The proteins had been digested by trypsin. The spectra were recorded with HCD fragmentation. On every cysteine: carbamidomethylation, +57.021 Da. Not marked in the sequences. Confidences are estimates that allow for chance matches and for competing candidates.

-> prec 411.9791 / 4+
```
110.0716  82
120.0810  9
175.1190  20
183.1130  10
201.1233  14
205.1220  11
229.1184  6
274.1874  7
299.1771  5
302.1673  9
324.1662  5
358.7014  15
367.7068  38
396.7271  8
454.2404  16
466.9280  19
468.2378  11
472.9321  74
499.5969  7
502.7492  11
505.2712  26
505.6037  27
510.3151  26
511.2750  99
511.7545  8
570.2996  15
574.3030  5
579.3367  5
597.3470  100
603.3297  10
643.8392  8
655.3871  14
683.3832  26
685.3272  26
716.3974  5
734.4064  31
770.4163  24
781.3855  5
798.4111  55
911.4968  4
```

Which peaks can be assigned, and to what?
175.12: y(1) +R; 274.19: y(2) +V; 510.32: y(4) +VH; 597.35: y(5) +S; 299.18: y(5)^2+; 734.41: y(6) +H; 367.71: y(6)^2+; 574.30: y(10)^2+; 472.93: y(12)^3+ +LR; 511.28: y(13)^3+ +D; 229.12: b(2) +LD; 798.41: b(7); 911.50: b(8) +L; 579.34: y(5)-18; 716.40: y(6)-18; 358.70: y(6)-18^2+; 643.84: y(11)-17^2+; 781.39: b(7)-17; 201.12: a(2); 770.42: a(7); 324.17: internal HSV; 110.07: immonium H

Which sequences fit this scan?
LDLRENGLHSVHVR
ID confidence: 99%

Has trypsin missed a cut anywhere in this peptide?
Missed after R4; count 1.

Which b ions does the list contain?
b2, b7 and b8.